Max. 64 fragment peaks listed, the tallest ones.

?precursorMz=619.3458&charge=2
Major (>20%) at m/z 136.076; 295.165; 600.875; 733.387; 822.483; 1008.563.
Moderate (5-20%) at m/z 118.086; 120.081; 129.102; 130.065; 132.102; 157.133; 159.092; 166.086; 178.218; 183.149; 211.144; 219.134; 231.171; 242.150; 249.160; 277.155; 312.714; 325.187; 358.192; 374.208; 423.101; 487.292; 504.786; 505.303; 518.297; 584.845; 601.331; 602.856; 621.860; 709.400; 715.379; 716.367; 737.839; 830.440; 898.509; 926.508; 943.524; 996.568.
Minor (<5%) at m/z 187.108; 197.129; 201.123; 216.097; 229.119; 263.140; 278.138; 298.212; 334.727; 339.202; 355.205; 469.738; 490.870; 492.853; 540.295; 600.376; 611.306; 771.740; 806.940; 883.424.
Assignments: 132.102 y1 | 295.165 y2 | 505.303 y4 | 277.155 b2 | 518.297 b4 | 733.387 b6 | 830.440 b7 | 943.524 b8 | 487.292 y4-H2O | 601.331 b5-H2O | 715.379 b6-H2O | 716.367 b6-NH3 | 249.160 a2 | 183.149 internal-PL-CO | 211.144 internal-PL | 216.097 internal-TN | 242.150 internal-LQ | 325.187 internal-NPL | 374.208 internal-PLY | 136.076 immonium Y
Proposed sequence: YLLQTNPLYL - very strong
Mods: none
Formula: C60H92N12O16
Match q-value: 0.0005
Protein match: Ras GTPase-activating-like protein IQGAP2 (IQGAP2, Q13576)
Location: 890-899
Precursor neutral mass: 1236.677 Da
Stretches of unproven order: Y1-L2, L3-Q4, T5-N6

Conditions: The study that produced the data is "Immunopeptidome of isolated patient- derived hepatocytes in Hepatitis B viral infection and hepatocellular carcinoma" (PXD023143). The sample was prepared from Homo sapiens. Conditions of this sample: extract: HLA-I bound peptides (immunoprecipitation). Enzyme: none (no digestion step). Instrument and fragmentation method: Orbitrap Fusion Lumos, HCD.